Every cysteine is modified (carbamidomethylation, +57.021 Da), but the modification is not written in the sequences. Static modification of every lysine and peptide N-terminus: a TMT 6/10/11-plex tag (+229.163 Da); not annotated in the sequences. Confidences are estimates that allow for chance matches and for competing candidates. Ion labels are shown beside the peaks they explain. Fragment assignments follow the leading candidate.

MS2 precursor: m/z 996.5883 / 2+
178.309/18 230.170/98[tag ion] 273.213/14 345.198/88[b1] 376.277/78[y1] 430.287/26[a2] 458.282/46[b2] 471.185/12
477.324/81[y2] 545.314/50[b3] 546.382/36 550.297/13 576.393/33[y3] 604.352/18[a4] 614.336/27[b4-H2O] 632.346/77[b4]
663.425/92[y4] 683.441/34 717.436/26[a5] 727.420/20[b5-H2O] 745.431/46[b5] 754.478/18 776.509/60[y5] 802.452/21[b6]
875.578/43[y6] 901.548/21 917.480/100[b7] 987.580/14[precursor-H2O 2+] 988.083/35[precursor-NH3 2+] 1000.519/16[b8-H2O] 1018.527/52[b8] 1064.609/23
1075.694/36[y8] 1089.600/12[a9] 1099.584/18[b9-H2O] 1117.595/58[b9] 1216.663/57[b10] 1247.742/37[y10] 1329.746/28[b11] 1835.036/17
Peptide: DLSSIGDTVVISVTK
Match confidence: 99%
Formula: C82[13C]8H156N18[15N]2O29
Error: +3.2 ppm
Share of listed intensity explained: 87%
Cleavages seen: 14 of 14
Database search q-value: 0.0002
Observed mass: 1991.162 Da
Order taken from the database: none

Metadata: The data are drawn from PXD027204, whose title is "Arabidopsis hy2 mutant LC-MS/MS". Origin (species): Arabidopsis thaliana. Recorded for this sample: strain: Col-4; material: seedlings; genotype: wild type; medium: half-strength Murashige and Skoog, 1% sucrose, agar; fraction: 5. The digest was prepared with trypsin. The mass spectrometer used was Orbitrap Fusion Lumos, with HCD as the fragmentation method.